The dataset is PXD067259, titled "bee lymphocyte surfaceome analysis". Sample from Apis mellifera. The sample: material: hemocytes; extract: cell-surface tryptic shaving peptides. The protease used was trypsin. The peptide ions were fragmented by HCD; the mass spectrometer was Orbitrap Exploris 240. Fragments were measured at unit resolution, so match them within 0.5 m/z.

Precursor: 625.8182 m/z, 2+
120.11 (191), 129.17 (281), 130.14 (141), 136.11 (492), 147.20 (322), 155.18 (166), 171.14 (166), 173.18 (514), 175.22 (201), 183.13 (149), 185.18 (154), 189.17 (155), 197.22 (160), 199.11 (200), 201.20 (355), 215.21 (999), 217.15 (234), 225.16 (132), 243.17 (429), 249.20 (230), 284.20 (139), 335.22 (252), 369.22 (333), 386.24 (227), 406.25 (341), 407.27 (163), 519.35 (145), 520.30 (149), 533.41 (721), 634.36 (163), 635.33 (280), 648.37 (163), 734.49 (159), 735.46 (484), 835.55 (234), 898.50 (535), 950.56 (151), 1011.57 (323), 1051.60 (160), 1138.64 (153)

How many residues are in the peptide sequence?
12 residues.

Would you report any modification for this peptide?
None to report.

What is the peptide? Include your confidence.
LSTDTVDIAGMK
Chance of being right: 0.99
Other possibilities: none in contention

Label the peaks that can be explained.
y1	147.20
y3	335.22
y4	406.25
y5	519.35
y6	634.36
b2	201.20
y1-H2O	129.17
b2-H2O	183.13
b3-H2O	284.20
b9-H2O	898.50
a2	173.18

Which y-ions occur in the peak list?
y1, y3, y4, y5 and y6.

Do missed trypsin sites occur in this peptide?
No site was missed.